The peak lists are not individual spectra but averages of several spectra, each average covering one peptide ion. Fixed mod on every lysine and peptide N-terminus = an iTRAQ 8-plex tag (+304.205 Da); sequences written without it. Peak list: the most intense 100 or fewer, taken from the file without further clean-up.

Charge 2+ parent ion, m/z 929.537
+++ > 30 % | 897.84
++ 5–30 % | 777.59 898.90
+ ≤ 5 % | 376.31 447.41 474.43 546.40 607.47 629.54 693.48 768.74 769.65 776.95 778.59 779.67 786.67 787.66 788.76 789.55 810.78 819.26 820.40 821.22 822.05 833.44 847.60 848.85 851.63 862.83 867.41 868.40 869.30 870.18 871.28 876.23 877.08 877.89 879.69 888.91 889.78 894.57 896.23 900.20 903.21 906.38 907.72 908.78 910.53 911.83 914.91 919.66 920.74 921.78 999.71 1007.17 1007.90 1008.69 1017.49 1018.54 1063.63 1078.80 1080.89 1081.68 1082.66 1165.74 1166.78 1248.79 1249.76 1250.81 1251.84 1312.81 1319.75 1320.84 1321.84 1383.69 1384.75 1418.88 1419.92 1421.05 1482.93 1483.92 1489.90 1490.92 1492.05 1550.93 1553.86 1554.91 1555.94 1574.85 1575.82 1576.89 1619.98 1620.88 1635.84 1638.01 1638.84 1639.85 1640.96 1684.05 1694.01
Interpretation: AVAM[+15.9949]SATEGLKR [probable, 90%]
Modifications: oxidation on M4 | Formula: C65[13C]14H140N22[15N]2O24S | Protein's organism: Arabidopsis thaliana | Order not shown by the fragments: V2-E8, G9-R12
Fragment assignments:
y4+ 777.59
b1+ +A 376.31
b8+ 1081.68
precursor-H2O++ 920.74
y4+ isotope 778.59
b8+ isotope 1082.66

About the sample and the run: Sample source (organism): Arabidopsis thaliana. Method used for fragmentation: CID. Fragment tolerance: 0.5 m/z.